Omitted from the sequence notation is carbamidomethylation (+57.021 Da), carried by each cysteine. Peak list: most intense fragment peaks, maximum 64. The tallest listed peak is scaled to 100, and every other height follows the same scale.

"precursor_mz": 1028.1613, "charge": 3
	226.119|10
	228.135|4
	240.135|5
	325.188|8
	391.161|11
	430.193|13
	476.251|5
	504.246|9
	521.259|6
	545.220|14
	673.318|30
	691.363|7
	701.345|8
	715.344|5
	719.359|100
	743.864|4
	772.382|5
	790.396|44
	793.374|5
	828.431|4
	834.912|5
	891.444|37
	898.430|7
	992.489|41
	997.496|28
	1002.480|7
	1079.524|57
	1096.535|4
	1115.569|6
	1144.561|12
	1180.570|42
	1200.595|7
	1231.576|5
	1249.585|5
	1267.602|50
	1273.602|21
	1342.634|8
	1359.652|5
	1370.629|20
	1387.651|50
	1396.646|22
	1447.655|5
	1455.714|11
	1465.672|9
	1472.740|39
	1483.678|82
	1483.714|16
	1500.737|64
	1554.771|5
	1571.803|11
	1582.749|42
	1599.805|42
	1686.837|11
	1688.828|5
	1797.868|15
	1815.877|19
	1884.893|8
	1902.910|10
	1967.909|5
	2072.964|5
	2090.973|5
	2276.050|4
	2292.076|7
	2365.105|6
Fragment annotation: 521.259 (y5), 719.359 (y7), 790.396 (y8), 891.444 (y9), 992.489 (y10), 1079.524 (y11), 1180.570 (y12), 1267.602 (y13), 1396.646 (y14), 1483.678 (y15), 1582.749 (y16), 430.193 (b4), 545.220 (b5), 673.318 (b6), 898.430 (b8), 997.496 (b9), 1144.561 (b10), 1273.602 (b11), 1387.651 (b12), 1500.737 (b13), 1599.805 (b14), 1686.837 (b15), 1815.877 (b16), 1902.910 (b17), 1002.480 (b18++), 2090.973 (b19), 701.345 (y7-H2O), 772.382 (y8-H2O), 1249.585 (y13-H2O), 1465.672 (y15-H2O), 240.135 (b2-H2O), 1370.629 (b12-NH3), 1483.714 (b13-NH3), 834.912 (b15-H2O++), 1797.868 (b16-H2O), 1884.893 (b17-H2O), 2072.964 (b19-H2O), 2276.050 (b21-NH3), 1359.652 (a12), 1472.740 (a13), 1571.803 (a14), 226.119 (int(PQ)), 228.135 (int(QV)), 325.188 (int(PQV)), 391.161 (int(FEN)), 504.246 (int(QVFE)), 715.344 (int(PQVFEN))
Candidates, best first:
1. KEGDDKPQVFENIVSESTSTTAPTSS(fo)ATK - very low
2. KEGDDKPQVFENIVSESTSTTAPTS(fo)SATK - very low
3. KEGDDKPQVFENIVSESTSTTAPTSSAT(fo)K - very low
Localization is not certain.
Organism: Sordaria macrospora

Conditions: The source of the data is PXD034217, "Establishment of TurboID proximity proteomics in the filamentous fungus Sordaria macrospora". Origin (species): Sordaria macrospora. Digest: trypsin. Run on Q Exactive HF. Note that fragments of known charge are reported as if singly charged.